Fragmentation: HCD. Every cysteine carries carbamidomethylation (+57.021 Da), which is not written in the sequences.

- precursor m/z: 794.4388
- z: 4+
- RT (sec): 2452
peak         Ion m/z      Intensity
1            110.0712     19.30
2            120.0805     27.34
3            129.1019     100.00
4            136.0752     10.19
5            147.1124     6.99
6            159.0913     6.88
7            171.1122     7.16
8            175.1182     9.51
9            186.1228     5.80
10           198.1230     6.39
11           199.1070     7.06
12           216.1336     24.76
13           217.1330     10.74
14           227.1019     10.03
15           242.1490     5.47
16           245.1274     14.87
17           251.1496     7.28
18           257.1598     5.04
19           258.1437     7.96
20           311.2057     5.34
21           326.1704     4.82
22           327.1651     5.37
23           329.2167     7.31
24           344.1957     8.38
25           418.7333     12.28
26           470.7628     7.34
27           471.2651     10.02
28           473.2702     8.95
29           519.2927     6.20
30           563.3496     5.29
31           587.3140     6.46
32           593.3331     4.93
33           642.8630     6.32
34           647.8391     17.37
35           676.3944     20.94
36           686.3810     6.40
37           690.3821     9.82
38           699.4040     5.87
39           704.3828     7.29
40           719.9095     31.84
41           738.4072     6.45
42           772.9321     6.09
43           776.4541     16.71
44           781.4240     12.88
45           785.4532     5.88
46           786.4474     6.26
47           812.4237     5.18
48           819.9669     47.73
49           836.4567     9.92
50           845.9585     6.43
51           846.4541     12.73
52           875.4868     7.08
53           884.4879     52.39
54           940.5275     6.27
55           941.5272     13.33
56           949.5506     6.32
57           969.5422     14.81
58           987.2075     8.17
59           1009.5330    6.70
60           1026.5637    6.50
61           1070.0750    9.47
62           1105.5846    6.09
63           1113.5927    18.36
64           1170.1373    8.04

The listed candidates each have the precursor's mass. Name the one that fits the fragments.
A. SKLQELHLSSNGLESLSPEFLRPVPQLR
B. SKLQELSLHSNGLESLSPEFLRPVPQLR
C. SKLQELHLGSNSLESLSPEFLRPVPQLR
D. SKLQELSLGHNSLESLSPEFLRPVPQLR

Option: A; peptide: SKLQELHLSSNGLESLSPEFLRPVPQLR. Match counts for b and y ions: 23 for A, 19 for B, 20 for C and 16 for D.

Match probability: 99%
Peaks accounted for:
* 175.1182 = y1
* 257.1598 = y4^2
* 563.3496 = y9^2
* 676.3944 = y11^2
* 719.9095 = y12^2
* 776.4541 = y13^2
* 819.9669 = y14^2
* 884.4879 = y15^2
* 969.5422 = y17^2
* 1026.5637 = y18^2
* 1070.0750 = y19^2
* 1113.5927 = y20^2
* 1170.1373 = y21^2
* 987.2075 = y26^3
* 216.1336 = b2
* 329.2167 = b3
* 699.4040 = b6
* 836.4567 = b7
* 418.7333 = b7^2
* 949.5506 = b8
* 647.8391 = b12^2
* 704.3828 = b13^2
* 812.4237 = b15^2
* 875.4868 = y15-H2O^2
* 198.1230 = b2-H2O
* 199.1070 = b2-NH3
* 311.2057 = b3-H2O
* 171.1122 = internal GL
* 227.1019 = internal PE
* 242.1490 = internal LQ
* 251.1496 = internal LH
* 110.0712 = immonium H
* 120.0805 = immonium F